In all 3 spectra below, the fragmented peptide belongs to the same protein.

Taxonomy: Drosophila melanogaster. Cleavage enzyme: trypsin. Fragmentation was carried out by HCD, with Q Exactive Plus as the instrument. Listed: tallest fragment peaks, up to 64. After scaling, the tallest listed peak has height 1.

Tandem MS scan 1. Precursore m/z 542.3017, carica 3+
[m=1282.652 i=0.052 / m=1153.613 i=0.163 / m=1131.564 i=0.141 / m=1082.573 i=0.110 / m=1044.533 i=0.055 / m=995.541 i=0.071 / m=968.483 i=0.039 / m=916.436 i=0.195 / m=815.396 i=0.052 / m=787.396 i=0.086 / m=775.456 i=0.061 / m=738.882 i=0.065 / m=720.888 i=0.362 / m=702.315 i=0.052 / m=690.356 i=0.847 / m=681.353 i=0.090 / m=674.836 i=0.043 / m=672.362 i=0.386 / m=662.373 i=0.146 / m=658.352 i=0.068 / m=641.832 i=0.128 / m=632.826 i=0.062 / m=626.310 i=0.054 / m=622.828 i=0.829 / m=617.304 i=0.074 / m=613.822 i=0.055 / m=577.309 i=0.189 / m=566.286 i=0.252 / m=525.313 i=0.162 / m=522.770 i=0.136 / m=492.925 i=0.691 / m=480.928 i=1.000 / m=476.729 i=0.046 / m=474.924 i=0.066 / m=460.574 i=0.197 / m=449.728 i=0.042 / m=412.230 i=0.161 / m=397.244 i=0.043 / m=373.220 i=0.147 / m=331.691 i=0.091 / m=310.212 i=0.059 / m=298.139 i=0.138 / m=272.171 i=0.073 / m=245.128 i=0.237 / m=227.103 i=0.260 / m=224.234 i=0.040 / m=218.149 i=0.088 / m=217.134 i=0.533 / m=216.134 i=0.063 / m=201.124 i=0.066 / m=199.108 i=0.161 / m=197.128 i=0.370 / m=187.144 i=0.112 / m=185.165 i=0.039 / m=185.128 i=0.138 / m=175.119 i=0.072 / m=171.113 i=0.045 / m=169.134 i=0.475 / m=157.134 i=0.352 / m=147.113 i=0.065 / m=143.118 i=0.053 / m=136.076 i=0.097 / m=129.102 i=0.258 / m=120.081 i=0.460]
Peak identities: a2 (157.134), y1 (175.119), b2 (185.128), y2 (272.171), LPV internal (310.212), y3 (373.220), PVIS internal (397.244), y13(3+) (480.928), y9(2+) (522.770), y5-H2O (525.313), y10(2+) (566.286), y11-H2O(2+) (613.822), y11(2+) (622.828), y6 (658.352), y12(2+) (672.362), y13(2+) (720.888), y7 (787.396), y8 (916.436), y9 (1044.533), b10 (1082.573), y10 (1131.564)
Best candidate: ALPVISKEEN(deam)GITPR - 0.98

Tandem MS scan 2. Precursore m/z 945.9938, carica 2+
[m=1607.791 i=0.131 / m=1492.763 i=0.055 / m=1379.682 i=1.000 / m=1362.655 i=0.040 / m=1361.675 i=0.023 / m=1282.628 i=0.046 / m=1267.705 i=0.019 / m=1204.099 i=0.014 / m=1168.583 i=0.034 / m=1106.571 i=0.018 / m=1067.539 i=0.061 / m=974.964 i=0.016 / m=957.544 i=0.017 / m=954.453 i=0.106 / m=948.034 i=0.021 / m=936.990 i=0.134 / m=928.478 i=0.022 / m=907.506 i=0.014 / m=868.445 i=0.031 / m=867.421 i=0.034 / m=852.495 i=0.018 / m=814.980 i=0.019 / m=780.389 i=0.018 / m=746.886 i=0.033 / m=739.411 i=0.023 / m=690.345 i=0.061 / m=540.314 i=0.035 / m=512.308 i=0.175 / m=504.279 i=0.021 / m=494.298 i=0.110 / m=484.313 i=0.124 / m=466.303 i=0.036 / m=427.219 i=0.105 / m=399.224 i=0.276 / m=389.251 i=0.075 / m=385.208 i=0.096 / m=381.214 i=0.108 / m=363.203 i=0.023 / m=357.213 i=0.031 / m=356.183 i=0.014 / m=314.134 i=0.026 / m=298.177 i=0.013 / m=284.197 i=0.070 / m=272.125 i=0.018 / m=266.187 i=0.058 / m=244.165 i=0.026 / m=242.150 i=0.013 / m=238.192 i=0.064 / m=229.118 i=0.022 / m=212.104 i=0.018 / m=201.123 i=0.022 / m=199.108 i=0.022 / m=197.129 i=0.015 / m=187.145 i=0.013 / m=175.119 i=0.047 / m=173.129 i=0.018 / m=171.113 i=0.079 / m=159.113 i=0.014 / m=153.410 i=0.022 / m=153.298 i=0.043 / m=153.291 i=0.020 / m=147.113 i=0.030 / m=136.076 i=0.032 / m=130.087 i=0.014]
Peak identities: LS-CO internal (173.129), y1 (175.119), LS internal (201.123), PN internal (212.104), DI internal (229.118), b2-H2O (266.187), b2 (284.197), KDI internal (357.213), b3-H2O (381.214), y3 (389.251), b3 (399.224), a4 (484.313), b4-H2O (494.298), y4 (504.279), b4 (512.308), y12(2+) (690.345), y13(2+) (746.886), y6 (780.389), y7 (867.421), y15(2+) (868.445), precursor-H2O(2+) (936.990), y8 (954.453), y9 (1067.539), y10 (1168.583), y11 (1282.628), y12-H2O (1361.675), y12-NH3 (1362.655), y12 (1379.682), y13 (1492.763), y14 (1607.791)
Best candidate: (ac)-IKDIPNTLSSFEDLTR - 0.85

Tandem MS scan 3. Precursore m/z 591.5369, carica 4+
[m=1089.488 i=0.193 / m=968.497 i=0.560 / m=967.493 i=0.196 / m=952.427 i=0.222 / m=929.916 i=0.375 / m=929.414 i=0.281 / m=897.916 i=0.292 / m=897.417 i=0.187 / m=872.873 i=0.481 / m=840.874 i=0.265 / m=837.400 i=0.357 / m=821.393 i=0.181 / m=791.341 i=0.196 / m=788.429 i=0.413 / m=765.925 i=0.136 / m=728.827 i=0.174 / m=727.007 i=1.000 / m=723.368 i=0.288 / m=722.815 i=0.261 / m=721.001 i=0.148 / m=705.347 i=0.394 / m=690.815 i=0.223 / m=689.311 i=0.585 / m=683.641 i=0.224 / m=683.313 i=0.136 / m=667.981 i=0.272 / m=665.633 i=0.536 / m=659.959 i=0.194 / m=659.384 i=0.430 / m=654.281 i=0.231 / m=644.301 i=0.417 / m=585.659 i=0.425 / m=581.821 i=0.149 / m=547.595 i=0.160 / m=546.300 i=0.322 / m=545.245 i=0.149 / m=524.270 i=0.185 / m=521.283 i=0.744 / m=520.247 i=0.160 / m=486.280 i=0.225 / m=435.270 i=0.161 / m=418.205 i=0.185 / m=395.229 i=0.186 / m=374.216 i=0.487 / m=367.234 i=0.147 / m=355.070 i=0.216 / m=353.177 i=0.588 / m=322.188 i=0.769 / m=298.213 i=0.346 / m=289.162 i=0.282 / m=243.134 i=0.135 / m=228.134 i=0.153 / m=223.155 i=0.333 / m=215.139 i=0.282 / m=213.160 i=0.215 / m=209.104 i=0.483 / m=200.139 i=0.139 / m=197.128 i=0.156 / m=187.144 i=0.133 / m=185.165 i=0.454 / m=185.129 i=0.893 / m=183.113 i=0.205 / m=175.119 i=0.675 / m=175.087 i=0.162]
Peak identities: y1 (175.119), b2 (185.129), AH internal (209.104), b3 (298.213), LAH internal (322.188), y3 (374.216), ILAH internal (435.270), y4 (521.283), y8(2+) (545.245), b14(3+) (547.595), y10(2+) (654.281), y15(3+) (665.633), y16(3+) (689.311), y11-CH4SO(2+) (690.815), y11(2+) (722.815), y17(3+) (727.007), y12(2+) (791.341), y6 (837.400), y13-CH4SO(2+) (840.874), y13(2+) (872.873), y14-CH4SO(2+) (897.417), y14-CH4SO(2+)+i (897.916), y14(2+) (929.414), y14(2+)+i (929.916), y7 (952.427), y8 (1089.488)
Best candidate: AILAHIYHHAM(ox)HDNW(ox)FQAR - 0.90

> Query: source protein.
Eukaryotic translation initiation factor 3 subunit C (eIF3c, A1ZAX1).

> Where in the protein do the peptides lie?
IKDIPNTLSSFEDLTR (68-83), ALPVISKEENGITPR (88-102), AILAHIYHHAMHDNWFQAR (534-552).

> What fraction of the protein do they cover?
Residues covered: 50; residues in the protein: 910; coverage: 5%.